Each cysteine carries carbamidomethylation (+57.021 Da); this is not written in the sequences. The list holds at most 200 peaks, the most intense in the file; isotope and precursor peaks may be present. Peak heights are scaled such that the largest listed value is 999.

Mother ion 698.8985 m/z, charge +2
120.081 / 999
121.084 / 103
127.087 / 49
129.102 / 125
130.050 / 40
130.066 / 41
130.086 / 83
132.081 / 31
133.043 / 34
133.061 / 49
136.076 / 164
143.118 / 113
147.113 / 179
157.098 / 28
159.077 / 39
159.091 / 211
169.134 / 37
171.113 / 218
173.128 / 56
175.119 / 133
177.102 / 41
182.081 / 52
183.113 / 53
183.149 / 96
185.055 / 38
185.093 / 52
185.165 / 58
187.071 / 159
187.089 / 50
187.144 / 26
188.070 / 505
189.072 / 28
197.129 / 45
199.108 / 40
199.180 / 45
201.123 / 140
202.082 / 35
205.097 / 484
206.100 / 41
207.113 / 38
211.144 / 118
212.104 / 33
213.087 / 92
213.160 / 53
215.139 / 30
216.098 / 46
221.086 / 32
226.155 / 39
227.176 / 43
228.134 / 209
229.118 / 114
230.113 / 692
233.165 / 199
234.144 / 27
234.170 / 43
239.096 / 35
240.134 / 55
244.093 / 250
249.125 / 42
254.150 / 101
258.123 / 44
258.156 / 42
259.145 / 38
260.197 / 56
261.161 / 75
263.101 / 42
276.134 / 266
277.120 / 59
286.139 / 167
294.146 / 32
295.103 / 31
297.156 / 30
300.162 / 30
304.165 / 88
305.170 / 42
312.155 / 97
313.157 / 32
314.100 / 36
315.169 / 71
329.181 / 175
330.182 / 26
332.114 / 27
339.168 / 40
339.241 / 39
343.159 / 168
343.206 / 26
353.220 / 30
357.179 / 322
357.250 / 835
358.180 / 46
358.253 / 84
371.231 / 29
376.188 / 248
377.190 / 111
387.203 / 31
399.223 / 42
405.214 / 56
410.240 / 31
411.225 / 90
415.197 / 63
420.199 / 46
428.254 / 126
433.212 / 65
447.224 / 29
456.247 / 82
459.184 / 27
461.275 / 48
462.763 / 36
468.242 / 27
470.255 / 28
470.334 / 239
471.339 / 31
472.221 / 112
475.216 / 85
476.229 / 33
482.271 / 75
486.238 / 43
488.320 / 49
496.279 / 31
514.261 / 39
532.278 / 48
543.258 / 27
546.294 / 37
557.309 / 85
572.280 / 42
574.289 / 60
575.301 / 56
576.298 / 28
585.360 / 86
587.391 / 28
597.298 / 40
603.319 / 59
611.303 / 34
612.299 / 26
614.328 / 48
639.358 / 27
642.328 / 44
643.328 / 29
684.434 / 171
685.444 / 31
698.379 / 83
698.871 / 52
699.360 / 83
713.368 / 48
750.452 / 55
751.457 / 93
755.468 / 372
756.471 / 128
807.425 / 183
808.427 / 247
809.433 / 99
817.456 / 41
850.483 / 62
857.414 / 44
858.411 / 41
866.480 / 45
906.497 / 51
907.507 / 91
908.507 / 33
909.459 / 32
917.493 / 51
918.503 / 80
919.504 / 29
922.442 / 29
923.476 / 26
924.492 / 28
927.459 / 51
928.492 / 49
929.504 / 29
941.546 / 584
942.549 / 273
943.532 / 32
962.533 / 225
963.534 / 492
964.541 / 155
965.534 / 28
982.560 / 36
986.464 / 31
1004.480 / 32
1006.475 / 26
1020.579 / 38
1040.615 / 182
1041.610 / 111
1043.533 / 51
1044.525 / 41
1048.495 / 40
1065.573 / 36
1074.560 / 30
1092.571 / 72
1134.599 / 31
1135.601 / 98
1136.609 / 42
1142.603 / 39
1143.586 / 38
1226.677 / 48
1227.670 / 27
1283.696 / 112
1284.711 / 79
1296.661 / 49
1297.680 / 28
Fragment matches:
357.25 → y3
357.18 → b4
244.09 → internal GGE
470.33 → y4
171.11 → b2
159.09 → W immonium
228.13 → b3
1040.62 → y9
147.11 → y1
329.18 → a4
684.43 → y6
129.10 → y1-H2O
143.12 → a2
1283.70 → y12
1041.61 → y9 iso1
585.36 → y5
358.25 → y3 iso1
130.09 → y1-NH3
260.20 → y2
927.46 → b9
713.37 → b7
1226.68 → y11
358.18 → b4 iso1
486.24 → internal GELW
339.17 → b4-H2O
339.24 → y3-H2O
685.44 → y6 iso1
471.34 → y4 iso1
371.23 → y7²⁺
1227.67 → y11 iso1
330.18 → a4 iso1
Possible identities:
#1 LGGELWGVDIPLK (0.99)
Precursor mass error: +4.5 ppm | Backbone bonds with an ion: 11 of 12 | Residues whose order the peaks leave open: L5-W6

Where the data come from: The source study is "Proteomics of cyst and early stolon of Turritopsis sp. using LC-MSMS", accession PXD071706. The sample: organism: Turritopsis sp; material: early stolon; treatment: mechanical injury. Digestion of the proteins employed trypsin. The peptide ions were fragmented by HCD; the mass spectrometer was LTQ Orbitrap.